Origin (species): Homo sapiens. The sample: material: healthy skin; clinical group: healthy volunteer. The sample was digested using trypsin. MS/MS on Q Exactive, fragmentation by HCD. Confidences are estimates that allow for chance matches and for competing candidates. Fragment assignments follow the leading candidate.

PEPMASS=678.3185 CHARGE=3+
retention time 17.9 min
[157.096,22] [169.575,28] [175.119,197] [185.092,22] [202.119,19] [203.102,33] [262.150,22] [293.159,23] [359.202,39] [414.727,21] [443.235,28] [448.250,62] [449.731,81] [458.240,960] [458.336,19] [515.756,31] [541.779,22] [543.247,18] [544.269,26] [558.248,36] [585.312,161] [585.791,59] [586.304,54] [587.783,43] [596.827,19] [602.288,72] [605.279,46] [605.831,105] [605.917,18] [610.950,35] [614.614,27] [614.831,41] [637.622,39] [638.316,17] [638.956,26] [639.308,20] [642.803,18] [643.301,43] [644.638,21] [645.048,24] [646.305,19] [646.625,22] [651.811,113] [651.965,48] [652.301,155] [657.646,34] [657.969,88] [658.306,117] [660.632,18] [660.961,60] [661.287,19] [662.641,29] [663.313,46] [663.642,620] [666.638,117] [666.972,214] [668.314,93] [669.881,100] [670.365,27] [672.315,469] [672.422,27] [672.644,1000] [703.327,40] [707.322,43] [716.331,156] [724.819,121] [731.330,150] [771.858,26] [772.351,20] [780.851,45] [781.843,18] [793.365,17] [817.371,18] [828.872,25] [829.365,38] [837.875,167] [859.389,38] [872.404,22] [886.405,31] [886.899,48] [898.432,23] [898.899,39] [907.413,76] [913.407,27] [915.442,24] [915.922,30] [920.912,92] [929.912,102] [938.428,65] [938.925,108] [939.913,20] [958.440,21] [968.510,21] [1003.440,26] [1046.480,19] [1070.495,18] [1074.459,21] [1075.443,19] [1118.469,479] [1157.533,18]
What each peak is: 175.119 = y1 | 262.150 = y2 | 448.250 = y4 | 585.312 = y5 | 293.159 = y5++ | 414.727 = y7++ | 458.240 = y8++ | 515.756 = y9++ | 544.269 = y10++ | 587.783 = y11++ | 651.811 = y12++ | 716.331 = y13++ | 780.851 = y14++ | 837.875 = y15++ | 915.922 = y16++ | 610.950 = y16+++ | 644.638 = y17+++ | 203.102 = b2 | 359.202 = b3 | 602.288 = b5 | 731.330 = b6 | 859.389 = b7 | 1003.440 = b9 | 1118.469 = b10 | 724.819 = b13++ | 886.405 = b16++ | 929.912 = b17++ | 449.731 = y8-NH3++ | 1070.495 = y10-NH3 | 1157.533 = y11-NH3 | 642.803 = y12-H2O++ | 643.301 = y12-NH3++ | 707.322 = y13-H2O++ | 771.858 = y14-H2O++ | 772.351 = y14-NH3++ | 828.872 = y15-H2O++ | 829.365 = y15-NH3++ | 907.413 = y16-NH3++ | 185.092 = b2-H2O | 920.912 = b17-H2O++ | 672.315 = precursor-H2O+++ | 672.644 = precursor-NH3+++ | 886.899 = b16++ isotope
Sequence: TTRNEEQSGDSSRHSVSR - 0.99
Modified residues: none; Mass error: +0.9 ppm; Share of listed intensity explained: 63%; Bond coverage: 15 of 17; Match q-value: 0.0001; Observed mass: 2031.934 Da